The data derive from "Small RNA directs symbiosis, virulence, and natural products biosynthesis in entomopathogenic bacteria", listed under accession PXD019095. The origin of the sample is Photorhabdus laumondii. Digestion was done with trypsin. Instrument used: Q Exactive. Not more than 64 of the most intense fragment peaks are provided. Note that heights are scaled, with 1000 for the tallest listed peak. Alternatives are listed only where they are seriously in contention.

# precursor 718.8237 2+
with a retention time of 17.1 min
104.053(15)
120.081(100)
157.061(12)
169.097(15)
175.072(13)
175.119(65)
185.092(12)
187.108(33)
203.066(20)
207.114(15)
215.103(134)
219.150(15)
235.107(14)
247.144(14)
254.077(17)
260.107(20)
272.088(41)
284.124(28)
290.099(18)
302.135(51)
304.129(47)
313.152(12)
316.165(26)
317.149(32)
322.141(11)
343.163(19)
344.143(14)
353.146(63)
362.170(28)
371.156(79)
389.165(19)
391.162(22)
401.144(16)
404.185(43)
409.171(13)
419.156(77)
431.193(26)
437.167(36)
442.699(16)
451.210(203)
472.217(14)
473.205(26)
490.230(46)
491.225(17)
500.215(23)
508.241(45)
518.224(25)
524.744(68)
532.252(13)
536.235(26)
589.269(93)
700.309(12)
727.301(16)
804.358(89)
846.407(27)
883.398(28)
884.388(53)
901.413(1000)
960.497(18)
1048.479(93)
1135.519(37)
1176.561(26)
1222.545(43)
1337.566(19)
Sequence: VDSSFPSQGQNDR [0.99]
Modifications: none
Chemical formula: C58H89N19O24
Share of listed intensity explained: 80%
Protein match: N-acetylmuramoyl-L-alanine amidase (GPY51_01325, A0A6L9JLF2)
Measured neutral mass: 1435.633 Da
Order not fixed by the main ion series: S7-Q8, N11-D12
Fragment matches: 901.413 y8+; 451.210 y8++; 215.103 b2+; 120.081 immonium F; 1048.479 y9+; 589.269 y5+; 804.358 y7+; 371.156 b4-H2O+; 524.744 y9++; 175.119 y1+; 884.388 y8-NH3+; 302.135 b3+; 304.129 internal SSF-H2O; 508.241 a5+; 1222.545 y11+; 404.185 y3+; 272.088 internal DSS-H2O; 1135.519 y10+; 437.167 internal DSSF; 187.108 a2+; 284.124 b3-H2O+; 883.398 y8-H2O+; 536.235 b5+; 518.224 b5-H2O+; 203.066 internal DS; 1337.566 y12+; 389.165 b4+; 290.099 internal DSS; 442.699 y8-NH3++; 207.114 internal SF-CO; 235.107 internal SF; 532.252 y4+; 175.072 internal SS; 157.061 internal SS-H2O; 185.092 internal PS; 313.152 internal PSQ; 322.141 internal SSF